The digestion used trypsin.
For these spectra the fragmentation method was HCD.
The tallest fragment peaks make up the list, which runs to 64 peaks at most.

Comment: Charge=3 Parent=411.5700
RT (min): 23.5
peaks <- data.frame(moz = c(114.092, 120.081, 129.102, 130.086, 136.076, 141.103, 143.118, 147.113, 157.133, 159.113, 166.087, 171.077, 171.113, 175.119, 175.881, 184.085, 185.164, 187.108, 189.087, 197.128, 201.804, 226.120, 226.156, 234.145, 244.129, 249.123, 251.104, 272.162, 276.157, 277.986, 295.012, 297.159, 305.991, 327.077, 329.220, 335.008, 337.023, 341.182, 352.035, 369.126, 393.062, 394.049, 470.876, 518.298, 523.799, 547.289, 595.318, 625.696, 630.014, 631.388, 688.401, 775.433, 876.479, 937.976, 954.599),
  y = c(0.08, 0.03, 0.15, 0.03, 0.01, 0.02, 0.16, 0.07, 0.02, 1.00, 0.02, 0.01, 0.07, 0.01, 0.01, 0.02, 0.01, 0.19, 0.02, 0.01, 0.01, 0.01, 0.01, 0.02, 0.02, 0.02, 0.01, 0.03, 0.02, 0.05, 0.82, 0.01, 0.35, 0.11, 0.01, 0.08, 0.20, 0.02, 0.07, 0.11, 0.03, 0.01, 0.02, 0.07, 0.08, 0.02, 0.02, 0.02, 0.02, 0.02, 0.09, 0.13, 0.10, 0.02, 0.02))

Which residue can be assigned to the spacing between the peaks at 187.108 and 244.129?
The distance between the peaks is 57.021, which fits the residue mass of glycine (G), 57.021.

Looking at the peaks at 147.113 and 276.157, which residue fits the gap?
The gap comes to 129.044. The residue that fits is glutamate (E), residue mass 129.043.

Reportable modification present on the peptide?
No modification to report.

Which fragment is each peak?
129.102 y1-H2O
130.086 y1-NH3
147.113 y1
159.113 a2
187.108 b2
226.120 b3-H2O
244.129 b3
272.162 int. GLT
276.157 y2
518.298 y4
523.799 y10²⁺
688.401 y6
775.433 y7
876.479 y8

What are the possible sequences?
SVGLTSGINKEK (fairly confident)

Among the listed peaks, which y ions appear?
y1, y2, y4, y6, y7, y8 and y10.